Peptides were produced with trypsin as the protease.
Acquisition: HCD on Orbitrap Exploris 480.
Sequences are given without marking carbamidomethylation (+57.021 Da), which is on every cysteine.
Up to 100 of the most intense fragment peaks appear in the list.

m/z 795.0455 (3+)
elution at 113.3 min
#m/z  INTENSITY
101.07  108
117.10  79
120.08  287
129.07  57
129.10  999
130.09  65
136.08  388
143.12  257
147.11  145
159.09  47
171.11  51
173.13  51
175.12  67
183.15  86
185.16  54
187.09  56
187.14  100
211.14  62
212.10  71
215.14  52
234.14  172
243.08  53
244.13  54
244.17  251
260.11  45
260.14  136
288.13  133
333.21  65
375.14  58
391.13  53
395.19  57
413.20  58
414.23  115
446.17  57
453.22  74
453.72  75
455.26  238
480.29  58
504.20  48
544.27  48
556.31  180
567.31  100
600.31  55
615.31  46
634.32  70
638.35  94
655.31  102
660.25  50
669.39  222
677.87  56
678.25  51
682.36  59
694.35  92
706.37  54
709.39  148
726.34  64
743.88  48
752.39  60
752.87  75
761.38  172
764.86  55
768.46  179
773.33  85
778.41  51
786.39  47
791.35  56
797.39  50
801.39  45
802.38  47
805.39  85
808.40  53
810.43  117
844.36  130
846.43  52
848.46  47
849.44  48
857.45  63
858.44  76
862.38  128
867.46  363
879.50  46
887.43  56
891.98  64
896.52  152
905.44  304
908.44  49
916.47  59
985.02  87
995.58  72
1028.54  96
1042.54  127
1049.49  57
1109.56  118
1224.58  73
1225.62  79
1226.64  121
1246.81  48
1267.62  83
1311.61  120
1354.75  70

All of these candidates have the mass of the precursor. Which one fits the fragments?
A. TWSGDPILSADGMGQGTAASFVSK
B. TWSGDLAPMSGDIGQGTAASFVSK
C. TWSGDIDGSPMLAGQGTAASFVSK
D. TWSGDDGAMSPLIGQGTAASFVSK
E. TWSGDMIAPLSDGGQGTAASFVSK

Answer: E
b and y ions matched in the spectrum: 10 for A, 10 for B, 10 for C, 10 for D and 17 for E.

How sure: 99%
Ions assigned: {"Q immonium": 101.07, "F immonium": 120.08, "y1-H2O": 129.10, "y1-NH3": 130.09, "y1": 147.11, "W immonium": 159.09, "y2": 234.14, "TAA internal": 244.13, "a2": 260.14, "b2": 288.13, "y3": 333.21, "SGDM internal": 391.13, "PLSD internal": 413.20, "WSGD internal": 446.17, "y4": 480.29, "y5": 567.31, "y6": 638.35, "b6-H2O": 660.25, "b6": 678.25, "y7": 709.39, "y16-H2O^2+": 752.39, "y16-NH3^2+": 752.87, "y16^2+": 761.38, "b7-H2O": 773.33, "b7": 791.35, "y8": 810.43, "b8-H2O": 844.36, "y9-H2O": 849.44, "b8": 862.38, "y9": 867.46, "y12": 1109.56, "y13": 1224.58, "y14": 1311.61}